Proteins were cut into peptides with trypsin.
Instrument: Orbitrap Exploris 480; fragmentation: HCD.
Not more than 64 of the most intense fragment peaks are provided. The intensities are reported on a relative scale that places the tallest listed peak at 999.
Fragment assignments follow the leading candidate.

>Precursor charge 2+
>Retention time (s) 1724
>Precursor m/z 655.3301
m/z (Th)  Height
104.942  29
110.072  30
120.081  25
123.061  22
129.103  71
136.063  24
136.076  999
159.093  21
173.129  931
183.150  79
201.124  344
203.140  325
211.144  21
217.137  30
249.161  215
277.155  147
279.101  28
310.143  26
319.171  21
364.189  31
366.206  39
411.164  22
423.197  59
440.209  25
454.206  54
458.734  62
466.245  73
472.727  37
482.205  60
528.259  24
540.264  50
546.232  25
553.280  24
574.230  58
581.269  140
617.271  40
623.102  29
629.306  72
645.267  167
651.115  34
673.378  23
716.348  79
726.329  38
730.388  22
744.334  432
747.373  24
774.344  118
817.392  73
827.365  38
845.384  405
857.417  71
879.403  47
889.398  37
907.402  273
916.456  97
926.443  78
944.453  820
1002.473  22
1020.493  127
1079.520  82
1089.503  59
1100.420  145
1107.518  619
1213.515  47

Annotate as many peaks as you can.
203.140 [y2 +LA], 366.206 [y3 +Y], 673.378 [y6 +HAV], 730.388 [y7 +G], 201.124 [b2 +SL], 364.189 [b3 +Y], 774.344 [b7], 845.384 [b8 +A], 423.197 [b8 2+], 944.453 [b9 +V], 472.727 [b9 2+], 1107.518 [b10 +Y], 827.365 [b8-H2O], 926.443 [b9-H2O], 1089.503 [b10-H2O], 173.129 [a2], 817.392 [a8], 916.456 [a9], 1079.520 [a10], 249.161 [internal LY-CO], 277.155 [internal LY], 279.101 [internal YD], 411.164 [internal DTGH], 110.072 [imm. H], 136.076 [imm. Y]

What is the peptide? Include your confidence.
SLYDTGHAVYLA
Probability correct: 99%